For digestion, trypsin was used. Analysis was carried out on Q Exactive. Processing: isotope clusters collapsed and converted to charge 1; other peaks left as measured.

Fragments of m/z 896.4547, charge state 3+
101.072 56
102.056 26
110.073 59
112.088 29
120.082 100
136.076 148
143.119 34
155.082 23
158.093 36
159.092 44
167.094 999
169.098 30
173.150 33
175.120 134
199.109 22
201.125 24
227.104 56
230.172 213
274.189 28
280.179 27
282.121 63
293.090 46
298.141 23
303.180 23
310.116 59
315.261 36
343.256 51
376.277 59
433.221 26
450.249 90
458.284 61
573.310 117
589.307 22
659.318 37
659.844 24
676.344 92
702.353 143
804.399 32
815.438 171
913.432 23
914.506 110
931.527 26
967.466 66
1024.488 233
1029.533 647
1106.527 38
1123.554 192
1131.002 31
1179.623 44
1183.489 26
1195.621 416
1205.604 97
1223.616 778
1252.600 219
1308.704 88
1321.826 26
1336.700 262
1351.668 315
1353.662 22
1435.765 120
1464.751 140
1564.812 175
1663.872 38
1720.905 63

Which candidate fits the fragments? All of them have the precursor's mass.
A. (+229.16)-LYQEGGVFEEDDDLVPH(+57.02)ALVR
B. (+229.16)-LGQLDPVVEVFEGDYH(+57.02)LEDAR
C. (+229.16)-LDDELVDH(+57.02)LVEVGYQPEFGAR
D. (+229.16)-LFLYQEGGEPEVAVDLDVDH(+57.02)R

C = (+229.16)-LDDELVDH(+57.02)LVEVGYQPEFGAR. The counts of b and y ions that match are 3 for A, 2 for B, 24 for C and 4 for D.

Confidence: probable
Fragment annotation:
* 1223.616 = b8
* 1029.533 = b7
* 1195.621 = a8
* 1351.668 = y12
* 1336.700 = b9
* 1024.488 = y9
* 1252.600 = y11
* 230.172 = intact tag
* 1123.554 = y10
* 1564.812 = b11
* 815.438 = b5
* 136.076 = Imm-Y
* 702.353 = b4
* 1464.751 = y13
* 175.120 = y1
* 1435.765 = b10
* 573.310 = b3
* 914.506 = b6
* 120.082 = Imm-F
* 1205.604 = b8-H2O
* 676.344 = y6
* 450.249 = y4
* 1308.704 = a9
* 967.466 = y8
* 1720.905 = b13
* 282.121 = internal DH(+57.02)-CO
* 458.284 = b2
* 110.073 = Imm-H
* 310.116 = internal DH(+57.02)
* 101.072 = Imm-Q
* 227.104 = internal PE
* 343.256 = b1
* 1663.872 = b12
* 1106.527 = y10-NH3
* 659.318 = y6-NH3
* 315.261 = a1
* 158.093 = y1-NH3
* 804.399 = y7
* 112.088 = Imm-R-NH3
* 433.221 = y4-NH3
* 102.056 = Imm-E
* 659.844 = b9-H2O 2+
* 303.180 = y3
* 199.109 = internal PE-CO